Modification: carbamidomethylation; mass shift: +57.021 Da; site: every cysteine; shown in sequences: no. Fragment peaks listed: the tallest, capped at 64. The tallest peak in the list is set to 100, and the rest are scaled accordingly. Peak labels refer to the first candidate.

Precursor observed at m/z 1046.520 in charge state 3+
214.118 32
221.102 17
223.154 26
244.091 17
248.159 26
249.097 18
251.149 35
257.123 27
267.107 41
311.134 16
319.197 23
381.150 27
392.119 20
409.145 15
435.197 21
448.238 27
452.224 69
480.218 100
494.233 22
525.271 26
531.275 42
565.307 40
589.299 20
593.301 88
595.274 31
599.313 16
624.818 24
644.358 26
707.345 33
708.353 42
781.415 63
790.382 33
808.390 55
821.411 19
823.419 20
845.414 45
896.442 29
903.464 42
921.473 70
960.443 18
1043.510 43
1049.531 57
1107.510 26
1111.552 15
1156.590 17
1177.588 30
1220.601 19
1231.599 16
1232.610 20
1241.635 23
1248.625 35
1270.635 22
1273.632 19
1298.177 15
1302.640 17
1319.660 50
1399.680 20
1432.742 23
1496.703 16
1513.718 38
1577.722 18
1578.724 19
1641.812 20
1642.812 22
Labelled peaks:
b2	214.118
internal HL-CO	223.154
internal NE	244.091
y2	248.159
internal EH-H2O	249.097
internal HL	251.149
internal QQ	257.123
internal EH	267.107
y3	319.197
internal NEH	381.150
y4	448.238
a4	452.224
b4	480.218
internal NEHL	494.233
b9^2+	525.271
y5-CH4SO	531.275
a5	565.307
b10^2+	589.299
b5	593.301
y5	595.274
b11^2+	624.818
y6-CH4SO	644.358
b6	707.345
y6	708.353
y7-CH4SO	781.415
b7-H2O	790.382
b7	808.390
y7	845.414
y8-CH4SO	896.442
b8-H2O	903.464
b8	921.473
y8	960.443
y9-CH4SO	1043.510
b9	1049.531
y9	1107.510
y20-H2O^2+	1156.590
b10	1177.588
y10	1220.601
b11-NH3	1231.599
b11-NH3 13C	1232.610
b11	1248.625
y11-CH4SO	1270.635
b12-NH3	1302.640
b12	1319.660
y12-CH4SO	1399.680
b13	1432.742
y13-CH4SO	1513.718
y13	1577.722
y13 13C	1578.724
y14-CH4SO	1641.812
y14-CH4SO 13C	1642.812
Leading candidate: VNEHLNTLQQAAIKNENLFDHLM[Oxidation]EATK, probability 99%
PTMs: oxidation on M23 | Calculated mass: 3136.5611 Da | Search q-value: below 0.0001 | From protein: Fused isobutyryl-CoA mutase (icmF, A5FHG1) | Protein positions: 1098-1124 | Observed mass: 3136.538 Da | Residues the ladder does not order: V1-N2, E3-H4, N15-N17, T26-K27

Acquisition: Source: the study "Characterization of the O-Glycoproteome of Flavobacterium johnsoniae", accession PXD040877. The sample analysed here came from Flavobacterium johnsoniae UW101. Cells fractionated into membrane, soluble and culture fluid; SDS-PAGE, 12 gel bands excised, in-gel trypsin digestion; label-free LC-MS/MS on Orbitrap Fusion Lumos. The sample: strain: UW101; material: soluble fraction; extract: SDS-PAGE gel bands, trypsin digest. The protease used was trypsin. Recorded on Orbitrap Fusion Lumos.